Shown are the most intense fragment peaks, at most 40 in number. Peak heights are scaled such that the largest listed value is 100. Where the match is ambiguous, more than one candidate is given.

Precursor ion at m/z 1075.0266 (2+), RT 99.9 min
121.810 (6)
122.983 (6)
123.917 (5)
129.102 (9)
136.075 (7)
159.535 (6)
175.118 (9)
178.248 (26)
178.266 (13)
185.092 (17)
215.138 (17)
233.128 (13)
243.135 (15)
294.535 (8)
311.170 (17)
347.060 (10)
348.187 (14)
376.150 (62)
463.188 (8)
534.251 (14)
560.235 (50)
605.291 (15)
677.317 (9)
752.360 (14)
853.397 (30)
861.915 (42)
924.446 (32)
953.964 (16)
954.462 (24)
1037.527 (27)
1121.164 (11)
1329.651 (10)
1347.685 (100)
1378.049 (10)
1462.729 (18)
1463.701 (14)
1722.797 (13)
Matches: {"LEPSPYDPNVLATFAADSNK": "very strong, 99%"}
Precursor error: +0.5 ppm | Intensity explained: 75% | Bond coverage: 11 of 19
Identified fragments:
121.810 (6) [?]
122.983 (6) [?]
123.917 (5) [?]
129.102 (9) [y1-H2O]
136.075 (7) [imm Y]
159.535 (6) [?]
175.118 (9) [?]
178.248 (26) [?]
178.266 (13) [?]
185.092 (17) [int. PS]
215.138 (17) [a2]
233.128 (13) [?]
243.135 (15) [b2]
294.535 (8) [?]
311.170 (17) [int. PNV]
347.060 (10) [?]
348.187 (14) [y3]
376.150 (62) [int. PYD]
463.188 (8) [?]
534.251 (14) [y5]
560.235 (50) [int. PSPYD]
605.291 (15) [y6]
677.317 (9) [?]
752.360 (14) [y7]
853.397 (30) [y8]
861.915 (42) [y16++]
924.446 (32) [y9]
953.964 (16) [y18++]
954.462 (24) [y18++ isotope]
1037.527 (27) [y10]
1121.164 (11) [?]
1329.651 (10) [?]
1347.685 (100) [y13]
1378.049 (10) [?]
1462.729 (18) [y14]
1463.701 (14) [?]
1722.797 (13) [?]

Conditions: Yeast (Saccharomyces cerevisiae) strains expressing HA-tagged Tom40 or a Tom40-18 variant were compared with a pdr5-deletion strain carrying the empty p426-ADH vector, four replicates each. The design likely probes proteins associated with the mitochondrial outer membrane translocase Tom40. Recorded for this sample: organism: Saccharomyces cerevisiae. The digestion used trypsin. The method of fragmentation was HCD.